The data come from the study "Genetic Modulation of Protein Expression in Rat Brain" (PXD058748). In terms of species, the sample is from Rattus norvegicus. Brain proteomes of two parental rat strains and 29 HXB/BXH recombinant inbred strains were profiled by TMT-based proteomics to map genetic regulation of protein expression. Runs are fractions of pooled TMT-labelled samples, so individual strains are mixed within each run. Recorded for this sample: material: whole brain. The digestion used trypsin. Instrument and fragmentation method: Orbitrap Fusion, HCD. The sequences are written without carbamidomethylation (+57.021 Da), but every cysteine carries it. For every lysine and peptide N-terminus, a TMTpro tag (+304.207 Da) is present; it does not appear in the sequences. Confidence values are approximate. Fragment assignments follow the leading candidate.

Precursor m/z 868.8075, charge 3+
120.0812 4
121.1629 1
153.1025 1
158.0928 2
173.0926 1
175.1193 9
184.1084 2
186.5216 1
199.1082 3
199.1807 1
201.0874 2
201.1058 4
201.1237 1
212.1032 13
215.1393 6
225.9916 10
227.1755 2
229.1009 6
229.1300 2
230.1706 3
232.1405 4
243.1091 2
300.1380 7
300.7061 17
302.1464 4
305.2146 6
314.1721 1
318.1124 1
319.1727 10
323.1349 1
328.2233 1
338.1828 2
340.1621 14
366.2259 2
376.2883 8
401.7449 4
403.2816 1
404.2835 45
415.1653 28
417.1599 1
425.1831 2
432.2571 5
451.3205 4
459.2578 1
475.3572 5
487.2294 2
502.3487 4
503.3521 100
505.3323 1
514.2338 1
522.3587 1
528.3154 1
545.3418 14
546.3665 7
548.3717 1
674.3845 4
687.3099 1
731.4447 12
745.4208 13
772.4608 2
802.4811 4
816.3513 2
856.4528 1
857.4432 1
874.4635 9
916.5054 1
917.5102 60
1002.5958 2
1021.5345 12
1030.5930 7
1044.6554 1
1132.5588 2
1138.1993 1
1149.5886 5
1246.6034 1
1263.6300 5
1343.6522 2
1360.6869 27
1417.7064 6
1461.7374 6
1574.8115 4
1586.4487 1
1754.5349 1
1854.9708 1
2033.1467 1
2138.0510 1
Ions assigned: y1 +R (175.12); y2 +G (232.14); y3 +S (319.17); y4 +L (432.26); y5 +L (545.34); y6 +E (674.38); y7 +A (745.42); y8 +E (874.46); y9 +F (1021.53); y10 +Q (1149.59); y11 +N (1263.63); y12 +P (1360.69); y13 +T (1461.74); y14 +I (1574.81); b1 +V (404.28); b2 +V (503.35); b4 +PM (731.44); b5 +A (802.48); b6 +D (917.51); b7 +I (1030.59); y1-NH3 (158.09); y3-NH3 (302.15); y5-NH3 (528.32); y8-H2O (856.45); y8-NH3 (857.44); y10-NH3 (1132.56); y11-NH3 (1246.60); y12-NH3 (1343.65); a1 (376.29); a2 (475.36); a7 (1002.60); internal-EA-CO (173.09); internal-PN-CO (184.11); internal-TP (199.11); internal-II-CO (199.18); internal-EA (201.09); internal-PM-CO (201.11); internal-LS (201.12); internal-PN (212.10); internal-IT (215.14); internal-II (227.18); internal-PM (229.10); internal-NQ (243.11); internal-PMA (300.14); internal-AEL (314.17); internal-MAD (318.11); internal-IIT (328.22); internal-PNQ (340.16); internal-PMAD (415.17); internal-PNQF (487.23); internal-PNQFEA (687.31); Imm-F (120.08); whole tag (305.21)
First choice: VVPMADIITPNQFEAELLSGR (confidence 0.99)
Formula: C110[13C]7H191N27[15N]2O35S
Theoretical neutral mass: 2603.3954 Da
Precursor error: +2.0 ppm
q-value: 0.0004